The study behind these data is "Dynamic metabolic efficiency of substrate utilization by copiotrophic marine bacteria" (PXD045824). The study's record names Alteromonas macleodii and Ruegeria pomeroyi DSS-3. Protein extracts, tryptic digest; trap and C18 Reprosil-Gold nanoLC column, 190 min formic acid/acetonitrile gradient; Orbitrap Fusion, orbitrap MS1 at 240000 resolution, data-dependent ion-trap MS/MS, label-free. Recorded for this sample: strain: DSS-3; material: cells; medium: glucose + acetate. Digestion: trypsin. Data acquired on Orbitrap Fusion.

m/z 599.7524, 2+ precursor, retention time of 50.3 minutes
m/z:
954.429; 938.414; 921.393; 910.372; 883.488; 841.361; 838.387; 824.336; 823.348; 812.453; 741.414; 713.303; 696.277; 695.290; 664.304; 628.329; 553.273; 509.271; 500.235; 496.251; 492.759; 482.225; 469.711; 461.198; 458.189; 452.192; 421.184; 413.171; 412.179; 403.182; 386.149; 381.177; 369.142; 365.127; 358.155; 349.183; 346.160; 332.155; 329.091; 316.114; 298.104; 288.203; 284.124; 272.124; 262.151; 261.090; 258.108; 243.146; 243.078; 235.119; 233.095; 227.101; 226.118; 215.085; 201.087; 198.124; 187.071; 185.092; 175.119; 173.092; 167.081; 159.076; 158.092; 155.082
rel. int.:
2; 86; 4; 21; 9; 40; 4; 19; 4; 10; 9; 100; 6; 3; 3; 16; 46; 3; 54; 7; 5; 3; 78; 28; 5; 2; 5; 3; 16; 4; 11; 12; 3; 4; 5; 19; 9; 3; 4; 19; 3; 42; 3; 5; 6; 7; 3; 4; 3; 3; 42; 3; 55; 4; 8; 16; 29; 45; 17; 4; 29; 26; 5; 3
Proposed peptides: {"EMPQC[+57.0215]GFSSR": "99%"}
Error: -0.4 ppm
Share of listed intensity explained: 60%
Bond coverage: 8 of 9
Protein: Glutaredoxin (SPO1868, Q5LSA0)
Protein positions: 26-35
Precursor neutral mass: 1197.490 Da
Order taken from the database: E1-M2
Peak labels: 158.092 [y(1)-NH3] | 175.119 [y(1)] | 198.124 [int. PQ-CO] | 226.118 [int. PQ] | 233.095 [a(2)] | 243.078 [b(2)-H2O] | 261.090 [b(2)] | 262.151 [y(2)] | 332.155 [y(3)-NH3] | 349.183 [y(3)] | 365.127 [int. C[+57.0215]GF] | 386.149 [int. PQC[+57.0215]] | 412.179 [y(7)-H2O++] | 421.184 [y(7)++] | 461.198 [y(8)-NH3++] | 469.711 [y(8)++] | 496.251 [y(4)] | 553.273 [y(5)] | 695.290 [y(6)-H2O] | 696.277 [y(6)-NH3] | 713.303 [y(6)] | 823.348 [y(7)-H2O] | 824.336 [y(7)-NH3] | 841.361 [y(7)] | 921.393 [y(8)-NH3] | 938.414 [y(8)]